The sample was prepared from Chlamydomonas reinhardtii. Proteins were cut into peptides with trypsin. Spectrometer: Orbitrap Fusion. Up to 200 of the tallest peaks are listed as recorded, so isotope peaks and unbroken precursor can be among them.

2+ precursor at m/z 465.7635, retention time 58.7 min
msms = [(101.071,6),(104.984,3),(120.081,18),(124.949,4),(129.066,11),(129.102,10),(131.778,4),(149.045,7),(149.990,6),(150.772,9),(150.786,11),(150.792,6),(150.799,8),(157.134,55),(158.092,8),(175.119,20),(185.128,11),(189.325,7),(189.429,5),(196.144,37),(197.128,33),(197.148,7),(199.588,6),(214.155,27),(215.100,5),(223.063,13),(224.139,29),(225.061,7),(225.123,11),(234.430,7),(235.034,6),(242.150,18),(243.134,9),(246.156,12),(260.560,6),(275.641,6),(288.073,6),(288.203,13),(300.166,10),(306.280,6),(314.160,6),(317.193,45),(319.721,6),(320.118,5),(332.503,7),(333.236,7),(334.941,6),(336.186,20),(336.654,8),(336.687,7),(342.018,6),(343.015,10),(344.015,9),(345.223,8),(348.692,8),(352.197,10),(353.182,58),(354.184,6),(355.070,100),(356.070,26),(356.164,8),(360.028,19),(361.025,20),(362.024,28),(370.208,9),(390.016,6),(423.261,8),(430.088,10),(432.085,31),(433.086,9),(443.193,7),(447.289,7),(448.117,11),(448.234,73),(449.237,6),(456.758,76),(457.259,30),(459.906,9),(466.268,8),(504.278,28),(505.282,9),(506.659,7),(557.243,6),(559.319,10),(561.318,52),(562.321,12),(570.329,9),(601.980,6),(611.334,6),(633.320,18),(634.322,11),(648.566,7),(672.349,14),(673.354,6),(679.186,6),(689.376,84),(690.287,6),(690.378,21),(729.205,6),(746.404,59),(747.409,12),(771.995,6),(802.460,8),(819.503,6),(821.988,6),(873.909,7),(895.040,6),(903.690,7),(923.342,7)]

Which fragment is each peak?
a1 (101.071), y1-NH3 (158.092), y1 (175.119), a2 (214.155), b2-H2O (224.139), b2-NH3 (225.123), b2 (242.150), y2 (246.156), y3-NH3 (300.166), y3 (317.193), b3-H2O (352.197), b3-NH3 (353.182), b3-NH3 M+1 (354.184), b3 (370.208), y4 (448.234), y4 M+1 (449.237), precursor-H2O^2 (456.758), precursor-H2O^2 M+1 (457.259), y5 (561.318), y5 M+1 (562.321), y6-NH3 (672.349), y6-NH3 M+1 (673.354), y6 (689.376), y6 M+1 (690.378), y7 (802.460)

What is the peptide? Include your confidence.
1. QLQLMAAR | 99%

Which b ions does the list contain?
b2 and b3.

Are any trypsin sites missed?
No missed cleavages.

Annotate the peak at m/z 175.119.
The peak at m/z 175.119 is y1: the last residue (R), charge 1+.